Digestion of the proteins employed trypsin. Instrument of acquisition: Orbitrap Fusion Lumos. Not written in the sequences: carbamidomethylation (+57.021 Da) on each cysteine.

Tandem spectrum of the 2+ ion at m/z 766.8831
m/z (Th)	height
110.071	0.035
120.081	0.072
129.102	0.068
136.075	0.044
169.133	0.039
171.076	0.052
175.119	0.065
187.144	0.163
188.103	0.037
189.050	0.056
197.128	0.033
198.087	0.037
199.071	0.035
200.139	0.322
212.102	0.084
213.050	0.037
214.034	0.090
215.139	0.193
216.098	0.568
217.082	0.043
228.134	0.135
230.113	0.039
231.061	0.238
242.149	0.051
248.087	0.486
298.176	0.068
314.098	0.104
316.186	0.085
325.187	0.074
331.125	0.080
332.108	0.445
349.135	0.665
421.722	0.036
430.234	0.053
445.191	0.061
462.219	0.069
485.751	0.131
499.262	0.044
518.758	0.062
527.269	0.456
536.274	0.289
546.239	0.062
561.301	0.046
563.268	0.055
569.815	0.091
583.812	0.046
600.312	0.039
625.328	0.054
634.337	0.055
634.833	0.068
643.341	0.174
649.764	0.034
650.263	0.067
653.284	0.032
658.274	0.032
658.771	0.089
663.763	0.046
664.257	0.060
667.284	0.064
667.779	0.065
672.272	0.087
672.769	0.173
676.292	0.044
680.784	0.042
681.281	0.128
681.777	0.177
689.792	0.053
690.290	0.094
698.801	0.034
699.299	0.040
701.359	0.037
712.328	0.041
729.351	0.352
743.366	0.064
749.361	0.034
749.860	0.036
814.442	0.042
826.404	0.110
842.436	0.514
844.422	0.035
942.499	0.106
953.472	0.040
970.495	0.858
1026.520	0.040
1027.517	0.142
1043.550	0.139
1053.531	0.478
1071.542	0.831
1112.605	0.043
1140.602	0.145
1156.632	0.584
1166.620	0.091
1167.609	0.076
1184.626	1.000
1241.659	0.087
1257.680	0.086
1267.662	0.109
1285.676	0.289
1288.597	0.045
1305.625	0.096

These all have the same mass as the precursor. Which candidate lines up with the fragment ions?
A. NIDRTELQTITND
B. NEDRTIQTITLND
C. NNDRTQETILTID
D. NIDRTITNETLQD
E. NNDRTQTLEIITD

A fits best. Matched ions (b and y): 18 for A, 7 for B, 0 for C, 5 for D and 0 for E.

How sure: high, 99%
Peak assignments:
int. TI-CO	187.144
int. TN-CO	188.103
int. TI-H2O	197.128
int. TN-H2O	198.087
a2	200.139
int. QT-H2O	212.102
int. TI	215.139
int. TN	216.098
b2	228.134
int. QT	230.113
y2-NH3	231.061
int. LQ	242.149
y2	248.087
int. TIT-H2O	298.176
int. TIT	316.186
y3-H2O	331.125
y3-NH3	332.108
y3	349.135
b7++	421.722
y4-NH3	445.191
y4	462.219
b8++	485.751
b4	499.262
b9-H2O++	527.269
b9++	536.274
y5-NH3	546.239
y5	563.268
b10-H2O++	583.812
b5	600.312
b11-H2O++	634.337
b11-NH3++	634.833
b11++	643.341
a6	701.359
b6-NH3	712.328
b6	729.351
a7	814.442
b7	842.436
a8	942.499
b8-NH3	953.472
b8	970.495
a9	1043.550
b9-H2O	1053.531
b9	1071.542
a10	1156.632
b10-H2O	1166.620
b10-NH3	1167.609
b10	1184.626
a11	1257.680
b11-H2O	1267.662
b11	1285.676
y11-NH3	1288.597
y11	1305.625